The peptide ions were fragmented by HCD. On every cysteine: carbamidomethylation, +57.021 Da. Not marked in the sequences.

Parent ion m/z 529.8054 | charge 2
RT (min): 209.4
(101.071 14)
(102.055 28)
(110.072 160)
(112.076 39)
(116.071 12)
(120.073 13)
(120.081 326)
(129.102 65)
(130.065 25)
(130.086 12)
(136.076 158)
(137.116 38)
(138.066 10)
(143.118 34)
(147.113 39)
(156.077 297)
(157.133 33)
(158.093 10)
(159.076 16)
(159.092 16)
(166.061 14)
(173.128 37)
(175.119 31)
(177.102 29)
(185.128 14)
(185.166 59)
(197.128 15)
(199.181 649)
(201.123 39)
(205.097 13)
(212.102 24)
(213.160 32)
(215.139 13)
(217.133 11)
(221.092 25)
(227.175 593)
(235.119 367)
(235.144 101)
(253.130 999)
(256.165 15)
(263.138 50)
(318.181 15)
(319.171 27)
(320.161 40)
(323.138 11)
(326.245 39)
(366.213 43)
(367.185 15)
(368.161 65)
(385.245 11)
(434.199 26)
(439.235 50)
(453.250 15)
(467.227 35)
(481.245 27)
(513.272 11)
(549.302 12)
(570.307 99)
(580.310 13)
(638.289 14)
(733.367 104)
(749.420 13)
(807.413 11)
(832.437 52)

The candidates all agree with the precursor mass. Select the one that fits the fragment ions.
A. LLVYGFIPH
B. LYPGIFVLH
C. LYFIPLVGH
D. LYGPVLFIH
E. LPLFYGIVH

Answer: A, LLVYGFIPH. Matches among the b and y ions: 9 for A, 1 for B, 1 for C, 1 for D and 1 for E.

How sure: very strong
Explained peaks:
110.072: immonium H
120.081: immonium F
136.076: immonium Y
138.066: y(1)-H2O
156.077: y(1)
177.102: int GF-CO
185.166: int LV-CO
199.181: a(2)
205.097: int GF
213.160: int LV
221.092: int YG
227.175: b(2)
235.119: y(2)-H2O
235.144: int VY-CO
253.130: y(2)
263.138: int VY
318.181: int GFI
320.161: int VYG
326.245: b(3)
366.213: y(3)
367.185: y(6)²⁺
368.161: int YGF
467.227: int VYGF
481.245: int YGFI
570.307: y(5)
733.367: y(6)
832.437: y(7)